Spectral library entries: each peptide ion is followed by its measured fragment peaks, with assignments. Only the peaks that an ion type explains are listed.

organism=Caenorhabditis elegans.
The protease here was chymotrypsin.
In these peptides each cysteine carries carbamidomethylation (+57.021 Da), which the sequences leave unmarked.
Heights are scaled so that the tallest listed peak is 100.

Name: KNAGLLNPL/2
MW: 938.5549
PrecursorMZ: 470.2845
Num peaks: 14
132.10 11 y1
226.12 4 b2-17
228.13 6 LN internal
229.15 100 y2
242.15 8 AGL internal
243.11 5 NAG internal
356.19 7 NAGL internal
456.29 4 a5
484.29 18 b5
569.38 7 a6
580.35 4 b6-17
597.37 18 b6
694.39 11 b7-17
711.42 19 b7
Conf.: 99%

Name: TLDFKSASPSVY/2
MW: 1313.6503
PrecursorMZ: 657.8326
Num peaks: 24
136.08 61 imm. Y
167.08 28 SP-18 internal
182.08 100 y1
185.09 33 SP internal
215.14 83 b2
266.15 23 PSV-18 internal
276.17 19 FK internal
281.15 46 y2
284.16 23 PSV internal
330.17 93 b3
374.20 22 KSAS internal
449.24 21 a4
465.24 39 y4
477.24 20 b4
558.29 30 b11-18^2
674.35 16 b6-18
692.36 28 b6
745.39 22 b7-18
763.40 30 b7
832.42 39 b8-18
850.43 76 b8
1016.51 86 b10-18
1034.52 47 b10
1100.53 29 y10
Conf.: 99%

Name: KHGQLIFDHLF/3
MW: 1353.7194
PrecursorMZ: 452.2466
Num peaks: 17
120.08 25 imm. F
166.09 15 y1
249.13 9 b2-17
266.16 17 b2
274.15 10 b5-17^2
299.17 8 GQL internal
323.15 11 HGQ internal
366.18 14 DHL internal
400.16 100 FDH internal
416.23 17 y3
434.21 18 b4-17
436.23 12 HGQL internal
513.25 39 y4-18
531.26 12 y4
536.33 60 a5
564.33 40 b5
678.33 20 y5
Conf.: 99%

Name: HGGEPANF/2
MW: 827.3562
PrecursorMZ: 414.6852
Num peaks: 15
110.07 15 imm. H
120.08 35 imm. F
166.09 21 y1
195.09 17 b2
234.10 7 b3-18
252.11 9 b3
263.10 5 y2-17
280.13 3 y2
283.14 4 PAN internal
353.16 14 a4
363.14 10 b4-18
381.15 100 b4
478.21 5 b5
521.25 6 a6
549.24 9 b6
Conf.: 99%